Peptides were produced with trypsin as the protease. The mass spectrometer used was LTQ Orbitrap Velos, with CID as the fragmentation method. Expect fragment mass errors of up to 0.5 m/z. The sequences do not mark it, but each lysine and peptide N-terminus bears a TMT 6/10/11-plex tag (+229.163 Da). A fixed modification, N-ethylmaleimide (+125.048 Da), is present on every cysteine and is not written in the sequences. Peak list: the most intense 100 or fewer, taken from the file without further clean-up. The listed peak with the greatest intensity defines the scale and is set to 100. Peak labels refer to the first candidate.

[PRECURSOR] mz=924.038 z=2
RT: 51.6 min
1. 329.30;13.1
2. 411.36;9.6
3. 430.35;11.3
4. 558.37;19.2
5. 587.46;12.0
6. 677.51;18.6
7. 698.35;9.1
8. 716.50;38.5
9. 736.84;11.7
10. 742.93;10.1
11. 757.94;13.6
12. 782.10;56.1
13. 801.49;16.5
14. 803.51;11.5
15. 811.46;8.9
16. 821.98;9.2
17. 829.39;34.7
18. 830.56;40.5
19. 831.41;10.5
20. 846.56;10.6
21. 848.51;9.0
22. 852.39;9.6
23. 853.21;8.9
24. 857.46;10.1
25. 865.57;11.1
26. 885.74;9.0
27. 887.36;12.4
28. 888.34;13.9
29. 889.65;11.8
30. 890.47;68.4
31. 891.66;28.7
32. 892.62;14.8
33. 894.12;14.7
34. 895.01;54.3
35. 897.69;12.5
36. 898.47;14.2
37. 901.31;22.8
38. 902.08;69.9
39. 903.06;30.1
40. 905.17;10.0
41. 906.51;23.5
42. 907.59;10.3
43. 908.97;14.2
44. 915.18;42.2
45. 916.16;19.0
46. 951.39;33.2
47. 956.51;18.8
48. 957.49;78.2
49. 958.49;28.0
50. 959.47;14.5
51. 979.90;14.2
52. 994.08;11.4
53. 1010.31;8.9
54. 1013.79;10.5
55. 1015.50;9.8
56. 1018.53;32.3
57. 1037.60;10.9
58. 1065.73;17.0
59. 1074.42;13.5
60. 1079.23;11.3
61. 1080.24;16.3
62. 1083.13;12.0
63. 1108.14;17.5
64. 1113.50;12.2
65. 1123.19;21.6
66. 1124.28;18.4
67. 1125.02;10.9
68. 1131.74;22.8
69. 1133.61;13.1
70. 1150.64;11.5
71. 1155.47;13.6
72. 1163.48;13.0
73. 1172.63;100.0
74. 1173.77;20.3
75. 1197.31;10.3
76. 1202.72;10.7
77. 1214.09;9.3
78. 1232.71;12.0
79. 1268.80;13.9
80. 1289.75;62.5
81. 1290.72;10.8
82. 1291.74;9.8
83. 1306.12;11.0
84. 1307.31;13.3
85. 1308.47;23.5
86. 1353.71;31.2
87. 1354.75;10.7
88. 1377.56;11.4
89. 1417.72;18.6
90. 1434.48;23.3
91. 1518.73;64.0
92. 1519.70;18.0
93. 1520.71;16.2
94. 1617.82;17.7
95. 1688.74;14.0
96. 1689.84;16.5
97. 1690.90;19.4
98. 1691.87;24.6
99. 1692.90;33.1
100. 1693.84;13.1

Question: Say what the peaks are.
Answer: 329.30 (b1) | 430.35 (b2) | 558.37 (b3) | 698.35 (b5-H2O) | 716.50 (b5) | 801.49 (a6) | 811.46 (b6-H2O) | 829.39 (b6) | 890.47 (y7) | 891.66 (y7 13C) | 915.18 (precursor-H2O^2) | 957.49 (b7) | 958.49 (b7 13C) | 1018.53 (y8) | 1037.60 (b8-NH3) | 1131.74 (y9) | 1155.47 (b9) | 1232.71 (y10) | 1268.80 (b10) | 1289.75 (y11) | 1290.72 (y11 13C) | 1417.72 (y12) | 1518.73 (y13) | 1519.70 (y13 13C)

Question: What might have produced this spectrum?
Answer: VTQGTLQPTLYQIR
Conf.: high
Next best: -

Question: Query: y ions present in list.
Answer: y7, y8, y9, y10, y11, y12 and y13.

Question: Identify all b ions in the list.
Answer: b1, b2, b3, b5, b6, b7, b9 and b10.

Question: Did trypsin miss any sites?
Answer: None present.

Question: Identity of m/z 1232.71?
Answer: The signal at m/z 1232.71 is annotated y10: the last 10 residues (TLQPTLYQIR), charge 1+.